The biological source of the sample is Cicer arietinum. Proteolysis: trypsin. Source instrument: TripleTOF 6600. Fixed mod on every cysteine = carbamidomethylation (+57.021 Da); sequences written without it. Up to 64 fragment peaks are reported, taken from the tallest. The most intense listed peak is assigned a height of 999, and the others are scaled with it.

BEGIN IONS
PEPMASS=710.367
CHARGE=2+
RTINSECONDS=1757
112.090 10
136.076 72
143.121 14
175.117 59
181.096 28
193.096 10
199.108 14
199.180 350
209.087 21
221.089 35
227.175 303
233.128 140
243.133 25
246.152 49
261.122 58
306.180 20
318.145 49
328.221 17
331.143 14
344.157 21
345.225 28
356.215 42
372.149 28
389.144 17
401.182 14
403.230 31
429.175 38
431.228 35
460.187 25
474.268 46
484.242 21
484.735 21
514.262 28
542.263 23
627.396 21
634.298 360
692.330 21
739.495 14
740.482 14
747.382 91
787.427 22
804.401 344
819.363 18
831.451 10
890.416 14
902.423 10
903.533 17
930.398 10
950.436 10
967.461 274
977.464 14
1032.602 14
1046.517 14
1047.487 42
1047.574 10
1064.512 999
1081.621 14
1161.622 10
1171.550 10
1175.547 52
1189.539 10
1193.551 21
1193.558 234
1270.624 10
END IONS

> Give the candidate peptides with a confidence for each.
LLEPYGICEVAR
Posterior probability: 99%

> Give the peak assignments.
136.076 is imm. Y, 175.117 is y1, 199.180 is a2, 227.175 is b2, 233.128 is int PY-CO, 243.133 is int LE, 246.152 is y2, 261.122 is int PY, 318.145 is int PYG, 328.221 is a3, 331.143 is int GIC, 345.225 is y3, 356.215 is b3, 431.228 is int PYGI, 460.187 is int GICE, 474.268 is y4, 484.242 is y8(2+), 634.298 is y5, 747.382 is y6, 804.401 is y7, 950.436 is y8-NH3, 967.461 is y8, 1046.517 is y9-H2O, 1047.487 is y9-NH3, 1064.512 is y9, 1175.547 is y10-H2O, 1193.558 is y10

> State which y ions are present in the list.
y1, y2, y3, y4, y5, y6, y7, y8, y9 and y10.

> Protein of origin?
Acetolactate synthase small subunit 2, chloroplastic-like (LOC101496557, A0A1S2YGK5), residues 440 to 451; the same sequence is also encoded elsewhere (other genes: 2).